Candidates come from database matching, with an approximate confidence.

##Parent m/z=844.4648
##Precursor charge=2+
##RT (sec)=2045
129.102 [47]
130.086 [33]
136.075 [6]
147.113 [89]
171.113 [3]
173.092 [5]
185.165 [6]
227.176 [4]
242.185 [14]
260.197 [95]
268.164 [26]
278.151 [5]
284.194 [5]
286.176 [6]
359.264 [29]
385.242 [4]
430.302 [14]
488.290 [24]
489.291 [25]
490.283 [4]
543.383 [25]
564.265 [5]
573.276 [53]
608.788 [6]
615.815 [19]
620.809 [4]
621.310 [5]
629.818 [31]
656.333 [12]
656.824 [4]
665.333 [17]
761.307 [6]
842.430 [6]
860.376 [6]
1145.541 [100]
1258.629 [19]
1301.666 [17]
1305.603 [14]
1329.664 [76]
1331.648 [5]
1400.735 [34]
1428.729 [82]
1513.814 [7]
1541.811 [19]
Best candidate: ATLVGRDESTDLAVIK
Conf.: 0.99
Modifications: none | Monoisotopic mass: 1686.9152 Da | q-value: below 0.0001 | Species: Caulobacter vibrioides | Precursor neutral mass: 1686.915 Da
Assignments: 1145.541 b11, 260.197 y2, 147.113 y1, 1428.729 b14, 1329.664 b13, 573.276 b11^2+, 129.102 y1-H2O, 1400.735 a14, 130.086 y1-NH3, 629.818 b12^2+, 359.264 y3, 268.164 b3-H2O, 543.383 y5, 1258.629 b12, 1541.811 b15, 665.333 b13^2+, 1301.666 a13, 242.185 y2-H2O, 430.302 y4, 656.333 b13-H2O^2+, 1513.814 a15, 842.430 b8, 286.176 b3, 173.092 b2, 621.310 b12-H2O^2+ isotope, 564.265 b11-H2O^2+, 284.194 internal-LAV, 620.809 b12-H2O^2+, 656.824 b13-NH3^2+, 385.242 b4, 171.113 internal-AV

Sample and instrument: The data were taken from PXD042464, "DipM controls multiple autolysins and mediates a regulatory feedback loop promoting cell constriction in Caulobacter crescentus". Taxon: Caulobacter vibrioides. Conditions of this sample: strain: NA1000 derivative; material: cells; extract: anti-FLAG co-immunoprecipitation after formaldehyde crosslinking. The protease here was trypsin. Instrument: Q Exactive Plus; fragmentation: HCD.